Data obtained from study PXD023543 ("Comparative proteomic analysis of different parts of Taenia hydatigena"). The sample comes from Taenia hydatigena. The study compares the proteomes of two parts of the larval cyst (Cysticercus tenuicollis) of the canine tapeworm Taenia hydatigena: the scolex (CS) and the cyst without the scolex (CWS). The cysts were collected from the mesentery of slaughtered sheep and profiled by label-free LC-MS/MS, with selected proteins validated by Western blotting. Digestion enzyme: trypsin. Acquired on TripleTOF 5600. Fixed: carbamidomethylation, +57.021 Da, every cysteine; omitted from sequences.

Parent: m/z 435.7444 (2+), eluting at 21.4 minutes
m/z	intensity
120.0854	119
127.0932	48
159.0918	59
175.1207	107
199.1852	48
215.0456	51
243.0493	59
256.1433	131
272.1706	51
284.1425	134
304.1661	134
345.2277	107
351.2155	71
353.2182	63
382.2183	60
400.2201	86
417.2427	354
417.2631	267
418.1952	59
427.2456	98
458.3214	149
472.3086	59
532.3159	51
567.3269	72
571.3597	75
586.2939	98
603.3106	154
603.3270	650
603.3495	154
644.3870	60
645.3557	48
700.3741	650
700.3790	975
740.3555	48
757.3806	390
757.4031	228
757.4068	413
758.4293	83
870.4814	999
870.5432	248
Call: LGPWLER
Assignment confidence: almost certain
Modifications: none; Calculated monoisotopic mass: 869.4759 Da; Bonds covered: 6 of 6; Measured neutral mass: 869.474 Da; Residues the ladder does not order: none
Interpreted peaks:
870.4814  p+
700.3790  y5+
603.3270  y4+
417.2427  y3+
757.4031  y6+
304.1661  y2+
175.1207  y1+
586.2939  y4-NH3+
400.2201  y3-NH3+
567.3269  b5+
159.0918  imm. W